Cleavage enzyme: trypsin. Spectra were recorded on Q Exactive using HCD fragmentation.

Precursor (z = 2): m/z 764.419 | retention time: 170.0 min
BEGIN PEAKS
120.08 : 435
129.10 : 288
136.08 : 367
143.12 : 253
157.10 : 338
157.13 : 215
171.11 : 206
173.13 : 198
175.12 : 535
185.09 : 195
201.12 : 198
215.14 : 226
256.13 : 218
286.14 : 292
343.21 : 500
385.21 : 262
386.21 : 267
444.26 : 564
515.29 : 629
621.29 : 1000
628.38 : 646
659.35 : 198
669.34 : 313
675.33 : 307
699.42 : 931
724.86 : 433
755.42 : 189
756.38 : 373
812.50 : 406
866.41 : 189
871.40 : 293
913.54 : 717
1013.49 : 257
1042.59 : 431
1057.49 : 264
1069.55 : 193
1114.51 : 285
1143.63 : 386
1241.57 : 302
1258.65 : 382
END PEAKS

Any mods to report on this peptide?
None.

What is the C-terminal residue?
Arginine, i.e. R.

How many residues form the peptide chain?
Peptide length = 15 residues.

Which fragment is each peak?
{"y1+": 175.12, "y3+": 343.21, "y4+": 444.26, "y5+": 515.29, "y6+": 628.38, "y7+": 699.42, "y8+": 812.50, "y9+": 913.54, "y10+": 1042.59, "y11+": 1143.63, "y12+": 1258.65, "b2+": 157.10, "b4+": 385.21, "a2+": 129.10, "parent-H2O++": 755.42, "internal GL-CO": 143.12, "internal GL": 171.11, "internal TL": 215.14, "internal GLD": 286.14}

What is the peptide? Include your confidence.
VGLDTETLALATPAR [secure]

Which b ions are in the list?
b2 and b4.